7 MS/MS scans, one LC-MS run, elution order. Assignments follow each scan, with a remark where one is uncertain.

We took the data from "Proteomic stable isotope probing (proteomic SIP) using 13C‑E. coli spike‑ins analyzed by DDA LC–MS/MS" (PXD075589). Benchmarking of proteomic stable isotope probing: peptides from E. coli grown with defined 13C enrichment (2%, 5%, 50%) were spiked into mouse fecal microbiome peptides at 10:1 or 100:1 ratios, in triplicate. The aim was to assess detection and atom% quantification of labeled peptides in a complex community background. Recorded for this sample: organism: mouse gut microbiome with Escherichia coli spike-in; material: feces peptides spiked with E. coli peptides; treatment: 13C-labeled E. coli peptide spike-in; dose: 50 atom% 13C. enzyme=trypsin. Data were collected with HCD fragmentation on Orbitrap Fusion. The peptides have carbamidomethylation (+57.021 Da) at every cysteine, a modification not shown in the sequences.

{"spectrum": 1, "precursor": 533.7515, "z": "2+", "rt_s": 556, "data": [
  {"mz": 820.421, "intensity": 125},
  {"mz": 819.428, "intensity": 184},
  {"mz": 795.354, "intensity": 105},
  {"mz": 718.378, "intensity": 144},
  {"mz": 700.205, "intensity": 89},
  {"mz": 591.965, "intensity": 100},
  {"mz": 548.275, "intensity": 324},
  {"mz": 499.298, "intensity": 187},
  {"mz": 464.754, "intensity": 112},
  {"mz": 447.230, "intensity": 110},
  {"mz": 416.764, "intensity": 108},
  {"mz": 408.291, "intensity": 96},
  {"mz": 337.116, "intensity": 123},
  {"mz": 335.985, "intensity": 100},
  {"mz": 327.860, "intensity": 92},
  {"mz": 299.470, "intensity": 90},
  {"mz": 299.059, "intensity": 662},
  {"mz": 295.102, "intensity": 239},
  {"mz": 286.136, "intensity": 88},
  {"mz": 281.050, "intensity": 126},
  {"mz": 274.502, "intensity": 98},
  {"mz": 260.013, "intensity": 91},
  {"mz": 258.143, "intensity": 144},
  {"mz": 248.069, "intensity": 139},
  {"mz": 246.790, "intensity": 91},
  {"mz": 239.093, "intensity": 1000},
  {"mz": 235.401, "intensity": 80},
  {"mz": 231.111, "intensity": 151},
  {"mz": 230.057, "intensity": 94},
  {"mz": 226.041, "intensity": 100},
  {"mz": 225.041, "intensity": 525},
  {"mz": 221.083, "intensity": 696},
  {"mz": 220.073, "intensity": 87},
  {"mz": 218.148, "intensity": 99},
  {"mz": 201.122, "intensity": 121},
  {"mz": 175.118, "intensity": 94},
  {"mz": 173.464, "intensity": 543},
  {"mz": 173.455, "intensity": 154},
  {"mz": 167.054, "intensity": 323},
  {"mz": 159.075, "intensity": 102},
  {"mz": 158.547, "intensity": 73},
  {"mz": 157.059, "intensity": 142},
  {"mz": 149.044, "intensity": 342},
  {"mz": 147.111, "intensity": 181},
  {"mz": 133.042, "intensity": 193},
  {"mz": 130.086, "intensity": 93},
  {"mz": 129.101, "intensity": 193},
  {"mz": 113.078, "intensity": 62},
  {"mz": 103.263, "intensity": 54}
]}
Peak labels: y1 at 175.118, y4 at 447.230, y5 at 548.275, y7 at 718.378, y8 at 819.428, b2 at 248.069, b2-H2O at 230.057, a1 at 133.042, a2 at 220.073
Matches:
  CSTGITGTNR, 0.85
  another sequence or form, 0.15
PTMs: only the fixed ones

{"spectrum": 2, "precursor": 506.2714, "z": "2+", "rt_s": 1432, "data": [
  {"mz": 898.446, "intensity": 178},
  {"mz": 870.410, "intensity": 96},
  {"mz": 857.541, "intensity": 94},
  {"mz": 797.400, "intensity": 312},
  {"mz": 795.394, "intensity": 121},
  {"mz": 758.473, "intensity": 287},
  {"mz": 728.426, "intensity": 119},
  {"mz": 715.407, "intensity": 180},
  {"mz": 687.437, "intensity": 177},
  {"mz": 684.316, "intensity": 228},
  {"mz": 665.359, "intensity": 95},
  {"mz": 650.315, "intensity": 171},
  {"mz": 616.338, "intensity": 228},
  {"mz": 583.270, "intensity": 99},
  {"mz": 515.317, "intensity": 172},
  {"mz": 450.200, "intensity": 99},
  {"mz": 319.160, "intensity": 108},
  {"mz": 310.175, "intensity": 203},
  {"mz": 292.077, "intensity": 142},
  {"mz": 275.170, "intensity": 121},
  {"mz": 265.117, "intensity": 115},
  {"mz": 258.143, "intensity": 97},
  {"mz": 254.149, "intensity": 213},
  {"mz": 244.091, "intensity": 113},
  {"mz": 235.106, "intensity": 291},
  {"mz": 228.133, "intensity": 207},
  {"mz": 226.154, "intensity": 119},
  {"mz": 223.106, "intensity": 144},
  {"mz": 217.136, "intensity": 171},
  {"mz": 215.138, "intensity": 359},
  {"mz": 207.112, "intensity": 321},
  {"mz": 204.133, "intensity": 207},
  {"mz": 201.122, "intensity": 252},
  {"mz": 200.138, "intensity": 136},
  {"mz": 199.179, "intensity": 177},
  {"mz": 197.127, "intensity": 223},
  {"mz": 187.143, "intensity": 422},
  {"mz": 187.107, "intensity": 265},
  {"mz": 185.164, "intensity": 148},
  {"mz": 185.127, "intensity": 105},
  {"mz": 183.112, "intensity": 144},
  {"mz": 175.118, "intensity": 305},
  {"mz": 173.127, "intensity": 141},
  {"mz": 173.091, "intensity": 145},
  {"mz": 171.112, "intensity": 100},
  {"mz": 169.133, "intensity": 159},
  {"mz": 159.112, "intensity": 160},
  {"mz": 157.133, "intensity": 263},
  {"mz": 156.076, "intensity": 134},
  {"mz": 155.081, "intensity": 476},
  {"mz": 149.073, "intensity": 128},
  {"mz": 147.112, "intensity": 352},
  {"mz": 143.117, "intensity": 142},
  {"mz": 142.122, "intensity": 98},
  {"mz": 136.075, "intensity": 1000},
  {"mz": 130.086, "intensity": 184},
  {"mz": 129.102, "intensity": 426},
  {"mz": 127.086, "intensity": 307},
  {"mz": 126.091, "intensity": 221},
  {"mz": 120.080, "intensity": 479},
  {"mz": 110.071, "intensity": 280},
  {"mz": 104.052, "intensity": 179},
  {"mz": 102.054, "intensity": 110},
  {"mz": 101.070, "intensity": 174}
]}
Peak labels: -
Matches: unassigned

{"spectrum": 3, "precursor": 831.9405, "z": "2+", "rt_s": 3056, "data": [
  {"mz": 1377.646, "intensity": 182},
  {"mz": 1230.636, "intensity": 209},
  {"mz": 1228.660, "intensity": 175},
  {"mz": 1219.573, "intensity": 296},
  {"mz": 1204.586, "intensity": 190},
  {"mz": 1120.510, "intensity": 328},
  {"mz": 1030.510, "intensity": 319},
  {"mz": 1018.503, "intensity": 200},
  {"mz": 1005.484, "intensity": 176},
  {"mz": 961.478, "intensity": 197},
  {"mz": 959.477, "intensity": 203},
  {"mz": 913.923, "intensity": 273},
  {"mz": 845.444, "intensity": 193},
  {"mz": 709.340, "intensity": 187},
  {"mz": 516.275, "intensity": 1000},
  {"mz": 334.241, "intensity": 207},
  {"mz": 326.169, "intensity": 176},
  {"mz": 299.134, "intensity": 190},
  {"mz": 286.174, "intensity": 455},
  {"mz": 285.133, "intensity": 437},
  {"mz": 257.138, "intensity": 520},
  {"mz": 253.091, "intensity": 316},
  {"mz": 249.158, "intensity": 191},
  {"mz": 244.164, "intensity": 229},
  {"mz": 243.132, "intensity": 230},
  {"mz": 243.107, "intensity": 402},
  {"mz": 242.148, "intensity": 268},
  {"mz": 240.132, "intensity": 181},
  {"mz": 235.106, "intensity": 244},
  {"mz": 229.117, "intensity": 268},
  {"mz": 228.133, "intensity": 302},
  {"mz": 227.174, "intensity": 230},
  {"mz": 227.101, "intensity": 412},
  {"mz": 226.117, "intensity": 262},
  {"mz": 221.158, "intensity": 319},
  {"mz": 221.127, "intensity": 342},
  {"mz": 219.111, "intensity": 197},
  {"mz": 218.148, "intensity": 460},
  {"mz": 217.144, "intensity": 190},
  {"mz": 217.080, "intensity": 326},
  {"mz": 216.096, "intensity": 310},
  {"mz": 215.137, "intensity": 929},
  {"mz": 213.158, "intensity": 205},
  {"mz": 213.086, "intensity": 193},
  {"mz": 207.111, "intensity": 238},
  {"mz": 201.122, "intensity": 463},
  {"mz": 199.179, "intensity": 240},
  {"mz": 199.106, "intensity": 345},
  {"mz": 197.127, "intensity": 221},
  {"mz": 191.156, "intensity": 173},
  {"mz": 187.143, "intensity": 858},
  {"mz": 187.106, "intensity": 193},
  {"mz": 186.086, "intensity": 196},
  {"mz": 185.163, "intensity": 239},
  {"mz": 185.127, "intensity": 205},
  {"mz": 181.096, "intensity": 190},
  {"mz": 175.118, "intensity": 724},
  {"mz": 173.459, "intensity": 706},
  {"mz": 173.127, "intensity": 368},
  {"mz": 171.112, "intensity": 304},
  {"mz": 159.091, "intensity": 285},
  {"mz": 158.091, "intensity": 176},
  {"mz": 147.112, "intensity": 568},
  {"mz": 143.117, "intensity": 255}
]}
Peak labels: y1 at 147.112, y2 at 218.148, y5 at 516.275, y10 at 1030.510, y12 at 1230.636, b2 at 215.137, b3 at 286.174, y2-NH3 at 201.122, b2-H2O at 197.127, a2 at 187.143, int. PSN at 299.134
Matches:
  TIAFSITDGQLPSNAK, 0.85
  another sequence or form, 0.15
PTMs: none

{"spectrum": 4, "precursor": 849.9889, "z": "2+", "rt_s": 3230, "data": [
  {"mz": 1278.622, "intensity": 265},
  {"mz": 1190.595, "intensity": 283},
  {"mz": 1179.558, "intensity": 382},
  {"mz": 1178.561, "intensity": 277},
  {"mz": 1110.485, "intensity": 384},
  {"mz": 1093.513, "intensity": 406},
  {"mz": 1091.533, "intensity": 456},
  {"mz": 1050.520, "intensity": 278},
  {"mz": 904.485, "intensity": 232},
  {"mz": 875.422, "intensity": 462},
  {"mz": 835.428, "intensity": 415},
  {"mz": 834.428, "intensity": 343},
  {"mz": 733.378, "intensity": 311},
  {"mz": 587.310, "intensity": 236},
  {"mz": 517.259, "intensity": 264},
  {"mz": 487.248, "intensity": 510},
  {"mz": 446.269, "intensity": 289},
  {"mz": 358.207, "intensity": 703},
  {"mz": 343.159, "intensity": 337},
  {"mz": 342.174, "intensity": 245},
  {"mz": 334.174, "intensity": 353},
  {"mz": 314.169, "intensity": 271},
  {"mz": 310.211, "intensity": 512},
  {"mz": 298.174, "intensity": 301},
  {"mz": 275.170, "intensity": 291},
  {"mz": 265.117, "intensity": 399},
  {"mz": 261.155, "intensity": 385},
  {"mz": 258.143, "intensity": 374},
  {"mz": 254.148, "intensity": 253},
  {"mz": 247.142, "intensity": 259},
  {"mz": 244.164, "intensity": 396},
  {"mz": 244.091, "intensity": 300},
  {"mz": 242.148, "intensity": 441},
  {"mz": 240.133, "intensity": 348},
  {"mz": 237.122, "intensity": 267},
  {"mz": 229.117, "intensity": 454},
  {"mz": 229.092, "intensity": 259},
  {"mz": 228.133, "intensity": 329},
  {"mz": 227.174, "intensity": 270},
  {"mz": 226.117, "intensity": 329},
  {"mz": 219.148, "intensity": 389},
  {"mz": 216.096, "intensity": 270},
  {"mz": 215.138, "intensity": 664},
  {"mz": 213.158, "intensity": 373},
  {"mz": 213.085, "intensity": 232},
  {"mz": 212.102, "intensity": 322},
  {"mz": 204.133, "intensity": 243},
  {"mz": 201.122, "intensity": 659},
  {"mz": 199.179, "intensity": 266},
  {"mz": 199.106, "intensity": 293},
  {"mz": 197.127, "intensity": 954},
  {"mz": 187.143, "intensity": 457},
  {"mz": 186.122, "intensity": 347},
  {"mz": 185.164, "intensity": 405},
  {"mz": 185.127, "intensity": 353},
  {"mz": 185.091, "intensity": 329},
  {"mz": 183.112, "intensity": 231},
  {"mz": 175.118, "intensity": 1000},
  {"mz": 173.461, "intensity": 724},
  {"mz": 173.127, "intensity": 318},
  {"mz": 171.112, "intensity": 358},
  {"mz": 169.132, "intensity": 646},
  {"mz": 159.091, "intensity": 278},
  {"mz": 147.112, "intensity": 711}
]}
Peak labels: -
Matches: no peptide assigned

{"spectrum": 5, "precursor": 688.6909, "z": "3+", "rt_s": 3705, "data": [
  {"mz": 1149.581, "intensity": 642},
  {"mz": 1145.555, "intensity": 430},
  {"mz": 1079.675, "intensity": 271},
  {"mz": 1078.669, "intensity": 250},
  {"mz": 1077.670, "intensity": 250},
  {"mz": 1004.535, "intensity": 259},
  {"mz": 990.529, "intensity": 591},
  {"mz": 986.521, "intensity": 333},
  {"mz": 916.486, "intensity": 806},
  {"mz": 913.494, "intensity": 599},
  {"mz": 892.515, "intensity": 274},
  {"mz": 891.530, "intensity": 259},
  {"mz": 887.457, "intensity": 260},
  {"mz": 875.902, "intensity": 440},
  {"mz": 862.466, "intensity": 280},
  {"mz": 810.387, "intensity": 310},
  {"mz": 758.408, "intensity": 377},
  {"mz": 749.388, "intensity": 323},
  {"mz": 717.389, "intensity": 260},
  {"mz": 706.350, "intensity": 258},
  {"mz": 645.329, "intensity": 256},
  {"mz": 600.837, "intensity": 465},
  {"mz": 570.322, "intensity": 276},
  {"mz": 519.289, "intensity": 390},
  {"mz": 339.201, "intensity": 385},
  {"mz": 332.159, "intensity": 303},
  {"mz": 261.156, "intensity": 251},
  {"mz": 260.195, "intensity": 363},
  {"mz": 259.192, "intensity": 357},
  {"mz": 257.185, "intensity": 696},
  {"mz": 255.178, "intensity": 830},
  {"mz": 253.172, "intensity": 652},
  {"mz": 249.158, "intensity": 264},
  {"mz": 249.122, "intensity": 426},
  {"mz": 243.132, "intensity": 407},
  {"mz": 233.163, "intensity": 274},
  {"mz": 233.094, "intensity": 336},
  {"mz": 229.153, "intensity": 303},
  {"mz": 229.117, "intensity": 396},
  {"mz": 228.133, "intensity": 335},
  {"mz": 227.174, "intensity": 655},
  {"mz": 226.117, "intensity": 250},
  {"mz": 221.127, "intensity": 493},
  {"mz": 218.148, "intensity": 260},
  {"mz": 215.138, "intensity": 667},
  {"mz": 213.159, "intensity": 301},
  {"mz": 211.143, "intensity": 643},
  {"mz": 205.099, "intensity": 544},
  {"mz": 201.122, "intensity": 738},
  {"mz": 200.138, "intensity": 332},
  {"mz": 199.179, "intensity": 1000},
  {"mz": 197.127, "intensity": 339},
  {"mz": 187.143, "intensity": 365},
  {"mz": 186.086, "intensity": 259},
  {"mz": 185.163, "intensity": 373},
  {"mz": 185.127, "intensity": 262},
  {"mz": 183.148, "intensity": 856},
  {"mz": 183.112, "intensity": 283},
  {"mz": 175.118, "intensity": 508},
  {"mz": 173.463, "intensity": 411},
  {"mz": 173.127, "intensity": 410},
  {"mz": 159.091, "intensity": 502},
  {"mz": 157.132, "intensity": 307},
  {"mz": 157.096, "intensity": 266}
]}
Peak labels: -
Matches: unassigned

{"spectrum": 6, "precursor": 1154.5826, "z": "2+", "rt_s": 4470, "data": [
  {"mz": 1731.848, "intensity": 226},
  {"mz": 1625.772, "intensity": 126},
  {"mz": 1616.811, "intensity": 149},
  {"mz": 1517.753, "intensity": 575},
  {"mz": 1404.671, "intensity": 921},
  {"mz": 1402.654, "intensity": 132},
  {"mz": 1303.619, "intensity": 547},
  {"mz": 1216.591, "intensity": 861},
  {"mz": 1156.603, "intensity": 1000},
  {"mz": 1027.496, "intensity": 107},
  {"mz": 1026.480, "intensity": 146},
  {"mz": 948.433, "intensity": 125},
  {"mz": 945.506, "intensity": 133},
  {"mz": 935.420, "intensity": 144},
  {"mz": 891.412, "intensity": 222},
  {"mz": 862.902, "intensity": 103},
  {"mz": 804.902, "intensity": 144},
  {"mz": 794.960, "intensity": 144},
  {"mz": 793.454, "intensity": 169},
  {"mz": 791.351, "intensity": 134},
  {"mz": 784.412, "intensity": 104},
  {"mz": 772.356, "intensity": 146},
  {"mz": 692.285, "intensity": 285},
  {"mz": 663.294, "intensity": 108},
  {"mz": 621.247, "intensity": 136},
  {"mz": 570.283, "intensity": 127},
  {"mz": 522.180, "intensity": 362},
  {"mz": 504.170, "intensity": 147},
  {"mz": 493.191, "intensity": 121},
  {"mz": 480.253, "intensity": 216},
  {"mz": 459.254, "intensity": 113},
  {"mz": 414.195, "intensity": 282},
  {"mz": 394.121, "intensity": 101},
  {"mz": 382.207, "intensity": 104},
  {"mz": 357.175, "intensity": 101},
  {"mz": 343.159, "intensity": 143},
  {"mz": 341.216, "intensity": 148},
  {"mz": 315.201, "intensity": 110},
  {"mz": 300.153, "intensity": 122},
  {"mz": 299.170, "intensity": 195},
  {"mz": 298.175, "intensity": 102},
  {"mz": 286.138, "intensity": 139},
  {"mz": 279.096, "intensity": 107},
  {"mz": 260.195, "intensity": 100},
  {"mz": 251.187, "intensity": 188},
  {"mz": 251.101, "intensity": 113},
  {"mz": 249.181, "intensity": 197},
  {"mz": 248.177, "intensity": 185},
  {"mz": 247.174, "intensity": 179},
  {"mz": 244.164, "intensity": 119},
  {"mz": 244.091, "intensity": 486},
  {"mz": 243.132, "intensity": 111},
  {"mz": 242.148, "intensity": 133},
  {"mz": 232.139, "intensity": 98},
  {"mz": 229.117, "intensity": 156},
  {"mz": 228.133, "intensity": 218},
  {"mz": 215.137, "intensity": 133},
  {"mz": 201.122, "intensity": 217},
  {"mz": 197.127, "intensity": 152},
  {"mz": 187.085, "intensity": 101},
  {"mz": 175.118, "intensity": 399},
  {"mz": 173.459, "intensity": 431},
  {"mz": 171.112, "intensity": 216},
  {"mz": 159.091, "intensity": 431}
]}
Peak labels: -
Matches: no peptide assigned

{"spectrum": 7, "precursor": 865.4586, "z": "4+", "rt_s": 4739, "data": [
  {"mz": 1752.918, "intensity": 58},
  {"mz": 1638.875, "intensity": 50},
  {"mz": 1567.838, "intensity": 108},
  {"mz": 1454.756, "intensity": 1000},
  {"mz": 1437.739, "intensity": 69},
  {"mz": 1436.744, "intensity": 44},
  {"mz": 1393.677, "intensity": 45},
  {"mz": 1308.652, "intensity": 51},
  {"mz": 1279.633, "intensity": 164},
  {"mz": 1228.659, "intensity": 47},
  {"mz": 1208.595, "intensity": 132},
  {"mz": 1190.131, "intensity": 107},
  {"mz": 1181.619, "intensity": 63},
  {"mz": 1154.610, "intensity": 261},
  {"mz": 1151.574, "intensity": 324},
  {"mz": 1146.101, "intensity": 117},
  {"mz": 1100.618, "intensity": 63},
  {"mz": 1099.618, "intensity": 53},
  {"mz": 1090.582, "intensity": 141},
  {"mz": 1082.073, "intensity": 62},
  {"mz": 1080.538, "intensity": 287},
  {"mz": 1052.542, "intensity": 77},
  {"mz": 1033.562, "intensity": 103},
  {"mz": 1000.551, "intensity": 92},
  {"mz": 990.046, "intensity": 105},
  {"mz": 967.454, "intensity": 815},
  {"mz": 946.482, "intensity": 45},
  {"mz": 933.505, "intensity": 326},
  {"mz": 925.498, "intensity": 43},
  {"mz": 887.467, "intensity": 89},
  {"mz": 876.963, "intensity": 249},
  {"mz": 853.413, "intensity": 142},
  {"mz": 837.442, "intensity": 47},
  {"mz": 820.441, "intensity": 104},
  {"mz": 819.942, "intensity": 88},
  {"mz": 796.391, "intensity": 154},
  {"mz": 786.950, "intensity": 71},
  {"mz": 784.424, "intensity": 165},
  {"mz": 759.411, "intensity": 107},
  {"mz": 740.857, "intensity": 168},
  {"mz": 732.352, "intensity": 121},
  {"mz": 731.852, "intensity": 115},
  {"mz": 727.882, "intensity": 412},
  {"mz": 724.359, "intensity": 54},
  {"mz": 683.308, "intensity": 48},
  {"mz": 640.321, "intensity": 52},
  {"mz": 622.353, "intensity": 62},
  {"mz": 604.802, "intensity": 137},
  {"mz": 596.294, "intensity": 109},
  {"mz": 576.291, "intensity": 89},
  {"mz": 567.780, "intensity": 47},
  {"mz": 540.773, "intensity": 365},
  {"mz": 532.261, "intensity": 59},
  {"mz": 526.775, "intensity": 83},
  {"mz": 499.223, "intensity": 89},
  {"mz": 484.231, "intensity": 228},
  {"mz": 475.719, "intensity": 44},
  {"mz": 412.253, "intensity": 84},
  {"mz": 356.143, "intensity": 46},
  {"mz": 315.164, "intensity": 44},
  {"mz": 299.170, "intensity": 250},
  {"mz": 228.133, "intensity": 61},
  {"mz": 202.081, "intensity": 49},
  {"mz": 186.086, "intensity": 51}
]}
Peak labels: -
Matches: no peptide assigned